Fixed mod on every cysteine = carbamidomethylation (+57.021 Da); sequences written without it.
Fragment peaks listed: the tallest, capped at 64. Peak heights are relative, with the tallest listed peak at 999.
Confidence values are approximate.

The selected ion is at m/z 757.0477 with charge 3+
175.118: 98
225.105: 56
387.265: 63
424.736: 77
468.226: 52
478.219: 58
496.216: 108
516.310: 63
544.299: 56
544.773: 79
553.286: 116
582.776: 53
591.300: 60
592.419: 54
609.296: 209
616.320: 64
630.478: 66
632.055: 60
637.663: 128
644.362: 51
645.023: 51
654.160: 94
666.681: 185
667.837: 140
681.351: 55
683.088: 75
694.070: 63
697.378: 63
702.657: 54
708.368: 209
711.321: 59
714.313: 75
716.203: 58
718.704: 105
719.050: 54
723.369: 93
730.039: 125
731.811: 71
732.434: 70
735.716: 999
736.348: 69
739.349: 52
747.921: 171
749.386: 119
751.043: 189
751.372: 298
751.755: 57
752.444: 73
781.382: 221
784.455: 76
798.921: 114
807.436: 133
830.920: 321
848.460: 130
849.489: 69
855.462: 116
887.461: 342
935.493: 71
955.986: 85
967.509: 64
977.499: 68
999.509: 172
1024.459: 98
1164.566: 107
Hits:
1. N[Deamidated]GVSHLVVQNDQEGM[Oxidation]KEVLR, 98%
Elemental formula: C94H157N29O34S | Theoretical neutral mass: 2268.1168 Da | Mass error: +1.9 ppm | Share of listed intensity explained: 63% | Bonds covered: 14 of 19 | From protein: Acetyl-CoA carboxylase ACC1 (ACC1, S8FE00) | Precursor neutral mass: 2268.121 Da
Labelled peaks: 175.118 y1, 387.265 y3, 424.736 y7++, 496.216 b5, 516.310 y4, 544.773 y9-NH3++, 553.286 y9++, 582.776 b11++, 609.296 b6, 708.368 b7, 718.704 y19+++, 735.716 parent-CH4SO+++, 749.386 y13-CH4SO++, 751.043 parent-H2O+++, 751.372 parent-NH3+++, 781.382 y13++, 798.921 y14-CH4SO++, 807.436 b8, 830.920 y14++, 848.460 y7, 855.462 y15-CH4SO++, 887.461 y15++, 935.493 b9, 955.986 y16++, 967.509 y17-CH4SO++, 977.499 y8, 999.509 y17++, 1164.566 b11

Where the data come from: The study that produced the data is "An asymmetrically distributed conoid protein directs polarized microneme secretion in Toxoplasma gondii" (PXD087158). Sample organism: Toxoplasma gondii ME49. Sample details: extract: streptavidin enrichment of biotinylated proteins, in-gel tryptic digest. The enzyme used for digestion was trypsin.